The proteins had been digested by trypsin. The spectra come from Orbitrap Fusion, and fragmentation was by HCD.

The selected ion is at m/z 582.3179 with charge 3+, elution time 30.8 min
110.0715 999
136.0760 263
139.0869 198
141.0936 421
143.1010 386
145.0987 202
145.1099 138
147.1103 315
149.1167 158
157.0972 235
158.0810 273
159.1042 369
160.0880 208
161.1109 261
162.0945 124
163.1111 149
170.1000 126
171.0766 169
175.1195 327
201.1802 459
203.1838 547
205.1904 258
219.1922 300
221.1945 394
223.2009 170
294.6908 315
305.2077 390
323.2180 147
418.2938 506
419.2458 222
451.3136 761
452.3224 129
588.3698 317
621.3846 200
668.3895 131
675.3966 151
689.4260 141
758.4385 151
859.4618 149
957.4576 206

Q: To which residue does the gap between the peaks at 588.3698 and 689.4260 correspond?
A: Difference 101.0562, in line with threonine (T) (residue mass 101.0477).

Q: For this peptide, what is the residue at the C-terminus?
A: Lysine, i.e. K.

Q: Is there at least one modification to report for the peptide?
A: Yes; an iTRAQ 8-plex tag on the N-terminus, carbamidomethylation on C4 and an iTRAQ 8-plex tag on K9.

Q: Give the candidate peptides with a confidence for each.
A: (itraq8)-LYSC(cam)EVTHK(itraq8) (very strong, 99%)

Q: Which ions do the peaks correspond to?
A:
110.0715 imm. H
136.0760 imm. Y
294.6908 y2++
305.2077 tag ion
418.2938 b1
451.3136 y1
588.3698 y2
668.3895 b3
689.4260 y3
957.4576 b5

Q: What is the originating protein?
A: Ig-like domain-containing protein (A0A4X1W4H6), residues 214 to 222; number of other genes with the same peptide: 8.